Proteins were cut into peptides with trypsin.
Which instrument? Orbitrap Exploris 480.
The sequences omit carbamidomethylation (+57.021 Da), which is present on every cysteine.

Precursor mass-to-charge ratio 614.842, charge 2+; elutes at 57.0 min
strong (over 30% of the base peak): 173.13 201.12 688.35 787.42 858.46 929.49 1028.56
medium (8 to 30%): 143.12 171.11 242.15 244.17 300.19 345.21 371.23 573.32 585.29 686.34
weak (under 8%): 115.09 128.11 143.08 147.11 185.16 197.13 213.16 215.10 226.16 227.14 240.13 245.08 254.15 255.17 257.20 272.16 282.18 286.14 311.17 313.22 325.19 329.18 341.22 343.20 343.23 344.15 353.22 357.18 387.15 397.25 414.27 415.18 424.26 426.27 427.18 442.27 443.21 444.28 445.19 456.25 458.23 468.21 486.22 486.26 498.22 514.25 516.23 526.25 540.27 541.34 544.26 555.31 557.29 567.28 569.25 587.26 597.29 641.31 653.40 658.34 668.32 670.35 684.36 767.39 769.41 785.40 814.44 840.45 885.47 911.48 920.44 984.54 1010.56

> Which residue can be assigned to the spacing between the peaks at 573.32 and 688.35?
With a residue mass of 115.03, aspartate (D) matches the gap of 115.03.

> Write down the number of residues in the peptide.
Peptide length = 12 residues.

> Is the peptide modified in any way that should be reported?
Nope.

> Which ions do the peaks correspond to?
  115.09 internal-AA-CO
  143.08 internal-AA
  143.12 internal-VA-CO
  147.11 y1+
  171.11 internal-VA
  173.13 a2+
  185.16 internal-IV-CO
  201.12 b2+
  213.16 internal-IV
  215.10 internal-VD
  226.16 y2-H2O+
  227.14 y2-NH3+
  242.15 internal-VAA
  244.17 y2+
  245.08 internal-DE
  282.18 b3-H2O+
  286.14 internal-AVD
  300.19 b3+
  341.22 internal-VAAV
  343.23 a4+
  344.15 internal-VDE
  345.21 y3+
  353.22 b4-H2O+
  357.18 internal-AAVD
  371.23 b4+
  414.27 a5+
  415.18 internal-AVDE
  424.26 b5-H2O+
  426.27 y4-H2O+
  442.27 b5+
  443.21 internal-VDEV
  444.28 y4+
  445.19 internal-DEVT
  456.25 y9-H2O++
  541.34 b6+
  555.31 y5-H2O+
  573.32 y5+
  670.35 y6-H2O+
  688.35 y6+
  767.39 b8-H2O+
  769.41 y7-H2O+
  785.40 b8+
  787.42 y7+
  840.45 y8-H2O+
  858.46 y8+
  911.48 y9-H2O+
  929.49 y9+
  1010.56 y10-H2O+
  1028.56 y10+

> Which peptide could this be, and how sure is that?
- SIVAAVDEVTPK, probability 0.99

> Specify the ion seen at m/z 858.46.
You are looking at y8+ at m/z 858.46, which corresponds to the last 8 residues (AVDEVTPK), charge 1+.

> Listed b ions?
b2, b3, b4, b5, b6 and b8.

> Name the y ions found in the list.
y1, y2, y3, y4, y5, y6, y7, y8, y9 and y10.

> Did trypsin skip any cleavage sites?
None were missed.